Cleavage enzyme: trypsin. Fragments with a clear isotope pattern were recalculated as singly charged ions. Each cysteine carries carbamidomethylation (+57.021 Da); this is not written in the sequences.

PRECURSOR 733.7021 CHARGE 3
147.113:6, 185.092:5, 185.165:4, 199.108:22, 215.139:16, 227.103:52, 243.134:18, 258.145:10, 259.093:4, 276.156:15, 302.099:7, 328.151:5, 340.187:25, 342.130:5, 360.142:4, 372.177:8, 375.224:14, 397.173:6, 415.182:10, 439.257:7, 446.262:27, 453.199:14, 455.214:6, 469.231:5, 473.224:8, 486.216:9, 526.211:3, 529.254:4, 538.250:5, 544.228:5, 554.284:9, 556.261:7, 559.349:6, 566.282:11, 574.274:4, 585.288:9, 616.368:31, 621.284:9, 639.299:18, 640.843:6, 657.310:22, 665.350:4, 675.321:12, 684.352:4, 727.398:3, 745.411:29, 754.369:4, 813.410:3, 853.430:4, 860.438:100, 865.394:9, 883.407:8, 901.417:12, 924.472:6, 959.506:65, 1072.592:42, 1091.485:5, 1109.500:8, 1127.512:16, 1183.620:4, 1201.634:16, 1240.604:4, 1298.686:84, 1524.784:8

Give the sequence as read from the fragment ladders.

Precursor record: m/z 733.7021 | charge 3+ | neutral mass 2198.084 Da.

y ions: C-terminus first, starting mass water plus a proton (19.018):
y1 147.113: +128.095 = K
y2 276.156: +129.043 = E
y3 375.224: +99.068 = V
y4 446.262: +71.038 = A
y5 559.349: +113.087 = L/I
y6 616.368: +57.019 = G
y7 745.411: +129.043 = E
y8 860.438: +115.027 = D
y9 959.506: +99.068 = V
y10 1072.592: +113.086 = L/I
y11 1201.634: +129.042 = E
y12 1298.686: +97.052 = P
y14 1524.784: +226.098 = possibly E + P (order not shown)
From the final y ion to the full peptide (MH+): 674.31 = a stretch of undetermined residues

The b-ion series, read from the N-terminus, with a start of 1.007 (one proton):
b2 243.134: +242.127 = possibly E + L/I, or K + N (order not shown)
b3 372.177: +129.043 = E
b4 473.224: +101.047 = T
b5 574.274: +101.050 = T
b6 675.321: +101.047 = T
b8 901.417: +226.096 = possibly E + P (order not shown)
b10 1127.512: +226.095 = possibly E + P (order not shown)
b11 1240.604: +113.092 = L/I

Sequence with mass gaps: (242.127 Da)ETTT(226.096 Da)PELVDEGLAVEK. Each L may be isoleucine.

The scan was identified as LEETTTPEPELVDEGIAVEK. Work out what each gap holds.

Gap 242.127 -> LE (242.127)
Gap 226.096 -> PE (226.095)
The peptide's calculated mass is 2198.084 Da.

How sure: 99%
Identified fragments:
147.113,y1
199.108,internal TP
215.139,a2
227.103,internal PE
243.134,b2
258.145,y2-H2O
259.093,internal EE
276.156,y2
302.099,internal DEG
328.151,internal TPE
340.187,internal PEL
342.130,internal EET-H2O
360.142,internal EET
372.177,b3
375.224,y3
415.182,internal DEGI
439.257,internal PELV
446.262,y4
453.199,internal PEPE
455.214,b4-H2O
469.231,internal EPEL
473.224,b4
554.284,internal PELVD
556.261,b5-H2O
559.349,y5
566.282,internal PEPEL
574.274,b5
616.368,y6
640.843,y12-H2O^2+
657.310,b6-H2O
665.350,internal PEPELV
675.321,b6
727.398,y7-H2O
745.411,y7
754.369,b7-H2O
860.438,y8
883.407,b8-H2O
901.417,b8
959.506,y9
1072.592,y10
1109.500,b10-H2O
1127.512,b10
1183.620,y11-H2O
1201.634,y11
1240.604,b11
1298.686,y12
1524.784,y14